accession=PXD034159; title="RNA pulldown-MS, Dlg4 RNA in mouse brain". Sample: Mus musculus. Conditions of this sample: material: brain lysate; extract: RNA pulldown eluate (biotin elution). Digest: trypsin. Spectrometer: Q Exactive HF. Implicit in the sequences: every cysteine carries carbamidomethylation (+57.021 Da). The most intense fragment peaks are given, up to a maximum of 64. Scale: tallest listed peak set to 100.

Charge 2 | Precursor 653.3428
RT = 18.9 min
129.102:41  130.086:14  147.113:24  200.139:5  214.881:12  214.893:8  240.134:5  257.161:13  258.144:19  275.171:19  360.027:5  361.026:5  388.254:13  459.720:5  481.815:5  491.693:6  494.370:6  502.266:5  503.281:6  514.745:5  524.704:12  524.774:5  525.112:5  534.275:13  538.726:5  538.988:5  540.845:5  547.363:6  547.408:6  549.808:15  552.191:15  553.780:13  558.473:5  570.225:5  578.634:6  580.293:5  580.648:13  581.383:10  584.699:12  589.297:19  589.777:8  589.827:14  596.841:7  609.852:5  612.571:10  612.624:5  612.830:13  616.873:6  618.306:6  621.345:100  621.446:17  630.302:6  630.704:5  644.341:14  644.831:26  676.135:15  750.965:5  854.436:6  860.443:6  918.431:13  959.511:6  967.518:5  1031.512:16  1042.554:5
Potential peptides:
#1 KAM[+15.9949]VNKDDIQK (99%)
PTMs: oxidation on M3 | Formula: C54H96N16O19S | Monoisotopic mass: 1304.6758 Da | Explained intensity: 55% | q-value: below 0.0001 | From protein: Myosin-10 (Myh10, Q61879) | Protein positions: 68-78 | Order taken from the database: N5-K6
Explained peaks:
mz,ion
129.102,y1-H2O
130.086,y1-NH3
147.113,y1
200.139,b2
257.161,y2-H2O
258.144,y2-NH3
275.171,y2
388.254,y3
459.720,b8^2+
503.281,y4
553.780,y9^2+
580.293,b10^2+
589.297,y10^2+
618.306,y5
621.345,parent-CH4SO^2+
644.341,parent-H2O^2+
644.831,parent-NH3^2+
854.436,b8-CH4SO
860.443,y7
918.431,b8
959.511,y8
967.518,b9-CH4SO
1031.512,b9
1042.554,y9-CH4SO